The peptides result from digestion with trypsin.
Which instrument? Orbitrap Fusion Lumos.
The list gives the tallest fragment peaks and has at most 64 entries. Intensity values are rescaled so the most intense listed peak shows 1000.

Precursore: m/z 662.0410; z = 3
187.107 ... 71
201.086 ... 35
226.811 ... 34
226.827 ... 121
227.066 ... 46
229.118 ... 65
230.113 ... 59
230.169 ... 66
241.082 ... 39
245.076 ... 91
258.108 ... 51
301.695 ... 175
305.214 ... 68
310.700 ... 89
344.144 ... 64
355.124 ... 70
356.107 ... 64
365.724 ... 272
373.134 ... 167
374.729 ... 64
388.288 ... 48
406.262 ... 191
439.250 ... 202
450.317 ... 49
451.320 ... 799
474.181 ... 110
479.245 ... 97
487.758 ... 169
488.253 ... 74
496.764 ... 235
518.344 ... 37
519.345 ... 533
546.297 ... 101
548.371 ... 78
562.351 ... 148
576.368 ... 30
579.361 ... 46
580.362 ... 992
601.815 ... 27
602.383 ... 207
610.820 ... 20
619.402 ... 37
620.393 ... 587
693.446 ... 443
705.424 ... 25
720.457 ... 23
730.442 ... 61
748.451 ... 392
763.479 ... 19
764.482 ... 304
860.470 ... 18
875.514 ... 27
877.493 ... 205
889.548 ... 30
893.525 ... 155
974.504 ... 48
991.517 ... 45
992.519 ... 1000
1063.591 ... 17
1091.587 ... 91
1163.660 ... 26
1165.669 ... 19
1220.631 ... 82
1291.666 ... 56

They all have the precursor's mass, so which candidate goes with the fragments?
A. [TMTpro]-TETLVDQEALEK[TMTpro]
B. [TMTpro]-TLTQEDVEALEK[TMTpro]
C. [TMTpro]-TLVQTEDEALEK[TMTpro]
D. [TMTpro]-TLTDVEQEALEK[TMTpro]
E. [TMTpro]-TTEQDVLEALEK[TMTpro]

B, sequence [TMTpro]-TLTQEDVEALEK[TMTpro].

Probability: 99%
Fragment ions: [(201.086, "EA internal"), (227.066, "ED-H2O internal"), (229.118, "VE internal"), (230.113, "TQ internal"), (245.076, "ED internal"), (258.108, "QE internal"), (305.214, "tag ion"), (344.144, "EDV internal"), (355.124, "QED-H2O internal"), (373.134, "QED internal"), (406.262, "b1"), (451.320, "y1"), (474.181, "TQED internal"), (519.345, "b2"), (562.351, "y2-H2O"), (580.362, "y2"), (602.383, "b3-H2O"), (620.393, "b3"), (693.446, "y3"), (720.457, "a4"), (730.442, "b4-H2O"), (748.451, "b4"), (764.482, "y4"), (860.470, "b5-NH3"), (875.514, "y5-H2O"), (877.493, "b5"), (893.525, "y5"), (974.504, "b6-H2O"), (992.519, "b6"), (1063.591, "a7"), (1091.587, "b7"), (1220.631, "b8"), (1291.666, "b9")]